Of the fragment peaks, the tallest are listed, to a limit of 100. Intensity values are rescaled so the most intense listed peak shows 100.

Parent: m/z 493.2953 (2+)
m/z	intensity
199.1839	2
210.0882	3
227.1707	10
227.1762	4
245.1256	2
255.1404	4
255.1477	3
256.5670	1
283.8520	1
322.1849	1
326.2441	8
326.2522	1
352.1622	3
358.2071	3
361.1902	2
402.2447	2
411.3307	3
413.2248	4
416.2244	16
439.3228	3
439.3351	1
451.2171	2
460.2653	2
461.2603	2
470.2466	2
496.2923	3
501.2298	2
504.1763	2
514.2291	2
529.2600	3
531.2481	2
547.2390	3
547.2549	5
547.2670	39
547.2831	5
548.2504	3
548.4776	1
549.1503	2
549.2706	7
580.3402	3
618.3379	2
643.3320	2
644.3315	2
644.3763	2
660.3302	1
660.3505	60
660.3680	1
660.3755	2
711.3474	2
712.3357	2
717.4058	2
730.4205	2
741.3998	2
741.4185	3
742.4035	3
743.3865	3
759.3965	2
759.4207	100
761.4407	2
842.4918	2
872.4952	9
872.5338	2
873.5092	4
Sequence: IIVIMGSPR
Probability correct: 0.99
Mods: none | Calculated monoisotopic mass: 984.5790 Da | Explained intensity: 68% | From protein: Iron-sulfur flavoprotein (NEF87_004635, A0ABY6HY48) | Protein's organism: Candidatus Lokiarchaeum
Peak assignments: {"759.4207": "y7", "660.3505": "y6", "547.2670": "y5", "416.2244": "y4", "872.4952": "y8", "326.2441": "b3", "227.1762": "b2", "742.4035": "y7-NH3", "255.1477": "y2-NH3", "439.3228": "b4", "529.2600": "y5-H2O", "411.3307": "a4", "741.3998": "y7-H2O", "199.1839": "a2", "643.3320": "y6-NH3"}

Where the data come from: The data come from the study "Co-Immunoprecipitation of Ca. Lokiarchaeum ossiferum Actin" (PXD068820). Organism(s): Candidatus Lokiarchaeum ossiferum. The study asks which proteins interact with the archaeal actin homologue (Lokiactin) in the Asgard archaeon Candidatus Lokiarchaeum ossiferum, as part of work on actin-dependent protrusion dynamics and crawling motility. Formaldehyde-crosslinked enrichment cultures were lysed, and Lokiactin complexes were immunoprecipitated with an anti-Lokiactin antibody, with IgG beads as the negative control, in replicate pull-downs. Sample conditions: material: formaldehyde-crosslinked cell lysate; treatment: anti-Lokiactin antibody pull-down; extract: immunoprecipitation, on-bead digest. For digestion, trypsin was used. Tandem mass spectra were obtained on timsTOF HT.